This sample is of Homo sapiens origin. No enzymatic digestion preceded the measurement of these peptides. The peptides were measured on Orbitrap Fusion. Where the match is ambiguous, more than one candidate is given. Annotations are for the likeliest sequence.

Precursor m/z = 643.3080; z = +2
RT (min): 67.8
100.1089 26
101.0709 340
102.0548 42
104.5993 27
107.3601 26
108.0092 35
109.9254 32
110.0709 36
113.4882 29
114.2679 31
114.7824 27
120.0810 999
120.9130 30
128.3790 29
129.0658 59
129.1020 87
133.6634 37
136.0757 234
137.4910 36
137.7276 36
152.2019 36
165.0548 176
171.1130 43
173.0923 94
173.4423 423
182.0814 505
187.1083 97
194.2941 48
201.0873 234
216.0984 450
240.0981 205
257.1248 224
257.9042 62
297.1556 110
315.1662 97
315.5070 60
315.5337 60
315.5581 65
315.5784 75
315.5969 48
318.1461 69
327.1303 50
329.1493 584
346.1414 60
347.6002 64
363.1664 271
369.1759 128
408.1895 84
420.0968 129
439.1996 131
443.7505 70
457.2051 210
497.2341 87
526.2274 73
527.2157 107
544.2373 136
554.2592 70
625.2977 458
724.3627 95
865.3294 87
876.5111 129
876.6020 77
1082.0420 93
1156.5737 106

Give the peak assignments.
182.08 is y1; 201.09 is b2; 329.15 is b3; 457.21 is b4; 544.24 is b5; 439.20 is y3-H2O; 526.23 is b5-H2O; 527.22 is b5-NH3; 625.30 is b6-H2O; 724.36 is b7-H2O; 173.09 is a2; 187.11 is SV internal; 216.10 is QS internal; 257.12 is QQ internal; 297.16 is QSV-H2O internal; 315.17 is QSV internal; 363.17 is SQF internal; 101.07 is immonium Q; 102.05 is immonium E; 120.08 is immonium F; 136.08 is immonium Y

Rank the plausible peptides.
AEQQSVVSQFY (99%)

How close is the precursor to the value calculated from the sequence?
That is an error of +2.2 ppm, since the calculated m/z is 643.3066.

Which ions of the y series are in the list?
y1.